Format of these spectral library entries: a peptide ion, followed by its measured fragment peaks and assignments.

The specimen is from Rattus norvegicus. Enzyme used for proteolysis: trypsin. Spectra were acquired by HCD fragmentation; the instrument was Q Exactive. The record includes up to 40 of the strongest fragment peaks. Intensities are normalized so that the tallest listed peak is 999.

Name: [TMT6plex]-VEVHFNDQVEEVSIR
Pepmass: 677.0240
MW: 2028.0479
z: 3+
|m/e|rel. int.|assignment|
|:---|:---|:---|
|110.072|999|imm(H)|
|557.349|663|b3|
|458.281|491|b2|
|347.708|372|b4^2+|
|120.081|318|imm(F)|
|536.278|228|b7^2+ iso1|
|694.408|213|b4|
|175.119|201|y1|
|535.777|192|b7^2+|
|732.388|189|y6|
|333.710|178||
|831.457|131|y7|
|1189.587|128||
|474.303|127|y4|
|603.346|111|y5|
|600.308|110|b8^2+ iso1|
|529.355|110|a3|
|1336.656|92||
|959.515|88|y8|
|1188.586|85|y10|
|943.492|83|y8-NH3 iso1|
|942.492|80|y8-NH3|
|230.170|78|whole tag|
|599.805|78|b8^2+|
|1075.545|73|y9 iso1|
|544.791|71||
|375.235|70|y3|
|329.239|69|b1|
|478.765|69|b6^2+ iso1|
|478.264|68|b6^2+|
|544.291|68||
|1074.543|65|y9|
|666.412|63|a4|
|527.765|58|b7-NH3^2+ iso1|
|421.241|50|b5^2+|
|430.286|49|a2|
|173.129|47||
|714.373|46|y6-H2O|
|527.265|45|b7-NH3^2+|
|591.794|44||
Certainty: 99%

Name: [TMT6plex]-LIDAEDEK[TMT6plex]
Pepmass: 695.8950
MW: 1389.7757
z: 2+
|m/e|rel. int.|assignment|
|:---|:---|:---|
|230.170|999|whole tag|
|571.365|548|b3|
|343.254|523|b1|
|505.318|436|y2|
|1236.665|401||
|820.425|359|y5|
|1235.666|301||
|886.472|298|b6|
|315.259|276|a1|
|376.276|265|y1|
|1048.535|221|y7|
|935.451|215|y6|
|456.338|210|b2|
|1233.656|170||
|620.345|156|y3|
|173.150|133||
|771.444|108|b5|
|1161.620|96||
|642.403|92|b4|
|1015.513|88|b7|
|1218.645|83||
|749.385|70|y4|
|186.153|69||
|1033.523|65||
|1232.660|59||
|428.343|51|a2|
|686.890|49|precursor-H2O^2+|
|487.307|44|y2-H2O|
|304.162|40||
|1217.649|37||
|743.448|30|a5|
|499.380|28||
|175.156|28||
|1216.636|28||
|447.313|27||
|188.159|27||
|987.517|23|a7|
|495.843|22||
|1215.632|22||
|156.123|22||
Certainty: 99%

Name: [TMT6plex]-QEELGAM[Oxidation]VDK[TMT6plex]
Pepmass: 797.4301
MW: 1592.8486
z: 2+
|m/e|rel. int.|assignment|
|:---|:---|:---|
|765.432|999|precursor-CH4SO^2+|
|230.170|439|whole tag|
|1081.563|392||
|376.276|353|y1|
|513.287|327||
|1375.742|180||
|616.312|173|b3|
|1374.737|137||
|301.207|135||
|273.212|127||
|786.417|125|b5|
|857.456|103|b6|
|487.272|99|b2|
|801.465|97|y6-CH4SO|
|729.396|97|b4|
|1154.589|95|b9-CH4SO|
|358.229|82|b1|
|588.317|69|a3|
|673.407|65|y4-CH4SO|
|330.234|60|a1|
|914.546|57|y7-CH4SO|
|110.072|56||
|173.149|56||
|789.919|54||
|940.494|49|b7-CH4SO|
|590.369|48|y3|
|985.550|47||
|491.303|47|y2|
|701.404|47|a4|
|1172.622|44||
|459.276|43|a2|
|1373.720|43||
|829.458|42|a6|
|756.425|42||
|1043.584|40||
|1376.726|39||
|1037.531|38||
|1438.722|37||
|232.140|33||
|1357.710|33||
Certainty: 99%

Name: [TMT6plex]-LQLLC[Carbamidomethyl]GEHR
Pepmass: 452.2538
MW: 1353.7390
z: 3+
|m/e|rel. int.|assignment|
|:---|:---|:---|
|471.312|999|b2|
|584.396|500|b3|
|658.270|487|y5|
|692.879|323||
|343.254|285|b1|
|175.119|284|y1|
|110.071|265|imm(H)|
|312.177|220|y2|
|230.170|212|whole tag|
|498.241|212|y4|
|399.880|198||
|360.280|182||
|1047.586|176||
|906.509|175||
|556.401|171|a3|
|399.854|164||
|133.043|161|imm(C(cam))|
|376.275|153||
|588.364|142||
|399.903|123||
|399.822|109||
|990.545|77||
|399.613|67||
|116.071|61||
|295.152|53|y2-NH3|
|238.196|52||
|399.775|52||
|675.859|52||
|399.583|50||
|400.136|49||
|400.063|49||
|267.174|47||
|546.380|44||
|756.620|44||
|640.259|43|y5-H2O|
|400.103|43||
|771.356|42|y6|
|120.081|41||
|1172.142|41||
|717.120|41||
Certainty: 99%

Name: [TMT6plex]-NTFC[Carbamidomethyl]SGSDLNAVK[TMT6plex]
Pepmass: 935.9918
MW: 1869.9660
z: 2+
|m/e|rel. int.|assignment|
|:---|:---|:---|
|178.225|999||
|230.170|982|whole tag|
|376.276|739|y1|
|344.212|472|b1|
|1098.468|460|b8|
|475.343|418|y2|
|178.235|323||
|445.260|294|b2|
|592.328|161|b3|
|773.508|130|y5|
|417.268|127|a2|
|1279.655|118|y10|
|752.363|114|b4|
|1325.599|112|b10|
|546.379|99|y3|
|1713.849|98||
|888.531|91|y6|
|660.422|91|y4|
|401.235|89||
|338.125|86||
|230.343|83||
|919.195|82||
|791.083|79||
|253.943|78||
|414.291|76||
|228.200|72||
|369.422|72||
|272.062|70||
|174.771|67||
|178.284|60||
|119.439|49||
|115.537|48||
|113.715|45||
Certainty: 99%